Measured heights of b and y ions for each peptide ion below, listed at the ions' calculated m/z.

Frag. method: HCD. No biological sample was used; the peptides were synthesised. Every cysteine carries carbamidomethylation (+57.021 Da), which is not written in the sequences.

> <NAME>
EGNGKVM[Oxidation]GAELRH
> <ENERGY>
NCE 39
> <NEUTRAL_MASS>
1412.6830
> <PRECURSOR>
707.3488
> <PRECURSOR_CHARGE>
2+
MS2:
156.077;928 y1,
187.071;214 b2,
301.114;166 b3,
312.178;214 y2,
358.136;190 b4,
425.262;951 y3,
486.231;95 b5,
554.305;190 y4,
557.295;357 y10^2,
585.299;238 b6,
625.342;214 y5,
682.363;999 y6,
829.398;500 y7,
928.467;333 y8

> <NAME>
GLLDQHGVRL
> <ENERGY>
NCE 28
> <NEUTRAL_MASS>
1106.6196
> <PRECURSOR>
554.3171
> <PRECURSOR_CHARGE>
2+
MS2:
132.102;10 y1,
171.113;290 b2,
284.197;140 b3,
288.203;160 y2,
291.180;60 y5^2,
355.209;140 y6^2,
387.271;70 y3,
399.224;120 b4,
412.722;440 y7^2,
444.293;609 y4,
469.264;999 y8^2,
488.770;250 b9^2,
525.806;170 y9^2,
527.282;40 b5,
581.352;649 y5,
664.341;170 b6,
709.410;410 y6,
721.363;50 b7,
820.431;90 b8,
824.437;839 y7,
937.521;430 y8

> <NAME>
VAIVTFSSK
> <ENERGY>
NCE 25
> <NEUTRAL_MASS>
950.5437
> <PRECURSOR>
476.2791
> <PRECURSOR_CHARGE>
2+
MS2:
171.113;539 b2,
234.145;20 y2,
284.197;230 b3,
321.177;50 y3,
383.265;50 b4,
391.226;220 y7^2,
426.745;20 y8^2,
468.245;90 y4,
569.293;559 y5,
668.361;809 y6,
781.445;999 y7,
852.483;400 y8

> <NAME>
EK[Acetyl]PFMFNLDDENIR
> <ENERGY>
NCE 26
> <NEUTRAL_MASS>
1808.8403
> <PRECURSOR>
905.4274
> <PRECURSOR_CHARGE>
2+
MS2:
175.119;40 y1,
288.203;10 y2,
300.155;310 b2,
397.208;10 b3,
402.246;20 y3,
531.289;50 y4,
544.277;30 b4,
633.793;10 y10^2,
646.315;70 y5,
675.317;30 b5,
707.327;10 y11^2,
755.853;999 y12^2,
761.342;150 y6,
822.385;10 b6,
840.906;40 y13^2,
874.427;100 y7,
988.469;240 y8,
1049.512;130 b8,
1135.538;320 y9,
1266.578;200 y10,
1413.647;60 y11,
1510.699;669 y12